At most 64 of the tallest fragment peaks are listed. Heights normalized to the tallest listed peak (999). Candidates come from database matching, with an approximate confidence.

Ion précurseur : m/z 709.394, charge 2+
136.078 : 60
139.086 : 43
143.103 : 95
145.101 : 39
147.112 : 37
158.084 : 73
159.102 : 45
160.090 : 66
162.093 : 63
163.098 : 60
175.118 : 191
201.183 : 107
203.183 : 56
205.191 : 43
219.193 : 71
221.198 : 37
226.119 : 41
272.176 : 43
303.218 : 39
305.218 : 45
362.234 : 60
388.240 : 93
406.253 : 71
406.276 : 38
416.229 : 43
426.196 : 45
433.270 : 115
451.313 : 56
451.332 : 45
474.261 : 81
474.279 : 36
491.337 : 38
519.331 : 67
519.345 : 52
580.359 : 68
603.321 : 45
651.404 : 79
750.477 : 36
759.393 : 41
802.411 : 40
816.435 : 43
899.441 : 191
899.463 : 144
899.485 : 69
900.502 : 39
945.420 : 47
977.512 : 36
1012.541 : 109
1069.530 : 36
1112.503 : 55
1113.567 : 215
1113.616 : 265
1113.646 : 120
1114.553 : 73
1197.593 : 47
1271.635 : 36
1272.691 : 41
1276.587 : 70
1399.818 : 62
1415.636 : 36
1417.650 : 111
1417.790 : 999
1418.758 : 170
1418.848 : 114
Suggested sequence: [iTRAQ8plex]-TLPQAEALDR
How sure: 0.90
Modified residues: an iTRAQ 8-plex tag on the N-terminus; Formula: C54[13C]7H104N17[15N]O20; Calculated mass: 1416.7879 Da; Share of listed intensity explained: 31%; Cleavages seen: 6 of 9; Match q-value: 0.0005
Ion assignments: 175.118 y1 | 406.253 b1 | 474.261 y4 | 519.345 b2 | 603.321 y5 | 802.411 y7 | 899.463 y8 | 1012.541 y9 | 1417.790 p

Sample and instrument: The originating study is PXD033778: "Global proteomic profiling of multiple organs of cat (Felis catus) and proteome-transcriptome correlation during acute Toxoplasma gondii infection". Species of origin: Felis catus. Experimental condition: time: 7 days post-infection. Proteins were subjected to digestion with trypsin. The mass spectrometer used for acquisition was TripleTOF 5600.